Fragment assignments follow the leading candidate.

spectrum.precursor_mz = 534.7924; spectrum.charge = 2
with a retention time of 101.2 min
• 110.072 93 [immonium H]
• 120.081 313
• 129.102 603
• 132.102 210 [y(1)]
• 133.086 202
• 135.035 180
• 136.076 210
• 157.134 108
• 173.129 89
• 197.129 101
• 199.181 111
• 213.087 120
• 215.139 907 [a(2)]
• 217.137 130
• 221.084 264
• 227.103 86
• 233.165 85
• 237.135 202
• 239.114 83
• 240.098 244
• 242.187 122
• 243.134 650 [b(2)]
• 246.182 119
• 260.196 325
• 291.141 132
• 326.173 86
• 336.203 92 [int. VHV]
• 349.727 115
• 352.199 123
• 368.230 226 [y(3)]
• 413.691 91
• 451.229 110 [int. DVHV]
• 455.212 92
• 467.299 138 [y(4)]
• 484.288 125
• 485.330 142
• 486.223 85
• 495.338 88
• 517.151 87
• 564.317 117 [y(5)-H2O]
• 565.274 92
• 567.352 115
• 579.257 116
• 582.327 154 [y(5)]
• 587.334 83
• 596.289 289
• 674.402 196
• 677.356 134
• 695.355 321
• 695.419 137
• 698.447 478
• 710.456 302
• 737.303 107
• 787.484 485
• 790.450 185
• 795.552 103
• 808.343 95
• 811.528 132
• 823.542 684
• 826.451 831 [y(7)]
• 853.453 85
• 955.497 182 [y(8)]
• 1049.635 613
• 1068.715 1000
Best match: LEMIDVHVL - 99%
Modified residues: none
Formula: C48H81N11O14S
Theoretical neutral mass: 1067.5685 Da
Error: +1.6 ppm
Explained intensity: 26%
Backbone bonds with an ion: 6 of 8
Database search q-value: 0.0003
From protein: Phosphatidylinositol 3-kinase regulatory subunit alpha (PIK3R1, P27986)
Location: 174-182
Organism: Homo sapiens
Measured neutral mass: 1067.570 Da

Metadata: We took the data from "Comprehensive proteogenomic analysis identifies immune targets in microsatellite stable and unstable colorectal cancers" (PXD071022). This sample is of Homo sapiens origin. The sample: material: primary tumor tissue (colon); clinical group: colorectal adenocarcinoma; extract: HLA class I peptides (W6/32 immunoprecipitation). Enzyme field: none; sample not digested. Measurements were performed with Orbitrap Ascend as the instrument.